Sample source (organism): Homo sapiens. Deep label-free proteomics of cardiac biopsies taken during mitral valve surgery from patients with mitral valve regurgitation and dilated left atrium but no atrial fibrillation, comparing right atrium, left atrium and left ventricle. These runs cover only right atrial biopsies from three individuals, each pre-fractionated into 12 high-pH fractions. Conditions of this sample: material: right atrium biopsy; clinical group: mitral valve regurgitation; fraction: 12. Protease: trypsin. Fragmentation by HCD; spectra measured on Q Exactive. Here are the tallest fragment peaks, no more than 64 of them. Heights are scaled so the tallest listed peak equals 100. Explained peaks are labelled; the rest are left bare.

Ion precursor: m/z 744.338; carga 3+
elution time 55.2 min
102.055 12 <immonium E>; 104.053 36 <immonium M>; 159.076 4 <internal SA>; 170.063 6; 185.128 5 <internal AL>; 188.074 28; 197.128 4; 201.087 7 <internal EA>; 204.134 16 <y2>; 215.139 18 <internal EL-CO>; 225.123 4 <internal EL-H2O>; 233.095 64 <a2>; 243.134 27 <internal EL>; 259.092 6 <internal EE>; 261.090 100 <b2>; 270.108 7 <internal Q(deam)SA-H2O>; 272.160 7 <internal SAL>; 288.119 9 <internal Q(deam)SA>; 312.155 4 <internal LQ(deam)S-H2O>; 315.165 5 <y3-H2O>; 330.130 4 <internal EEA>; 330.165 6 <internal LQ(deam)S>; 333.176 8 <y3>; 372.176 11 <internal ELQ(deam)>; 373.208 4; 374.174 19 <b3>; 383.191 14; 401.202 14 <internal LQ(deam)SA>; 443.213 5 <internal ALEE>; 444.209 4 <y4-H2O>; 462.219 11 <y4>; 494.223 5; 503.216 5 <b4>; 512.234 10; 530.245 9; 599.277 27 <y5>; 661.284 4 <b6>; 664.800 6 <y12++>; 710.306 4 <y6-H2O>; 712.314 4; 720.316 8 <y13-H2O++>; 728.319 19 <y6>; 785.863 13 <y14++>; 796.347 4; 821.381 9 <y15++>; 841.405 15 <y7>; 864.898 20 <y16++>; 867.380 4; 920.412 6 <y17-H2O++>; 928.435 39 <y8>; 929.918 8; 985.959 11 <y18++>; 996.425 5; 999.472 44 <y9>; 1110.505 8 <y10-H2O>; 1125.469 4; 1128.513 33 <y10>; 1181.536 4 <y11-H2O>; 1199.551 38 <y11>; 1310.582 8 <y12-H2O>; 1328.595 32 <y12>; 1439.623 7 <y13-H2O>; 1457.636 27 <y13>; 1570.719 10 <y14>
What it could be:
- MELQ(deam)SALEEAEASLEHEEGK 0.99
Mods: deamidation on Q4
Molecular formula: C92H147N23O39S
Calculated monoisotopic mass: 2229.9947 Da
Intensity explained: 88%
Backbone bonds with an ion: 17 of 19
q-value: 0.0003
Taxon: Homo sapiens
Order not fixed by the main ion series: M1-E2, G19-K20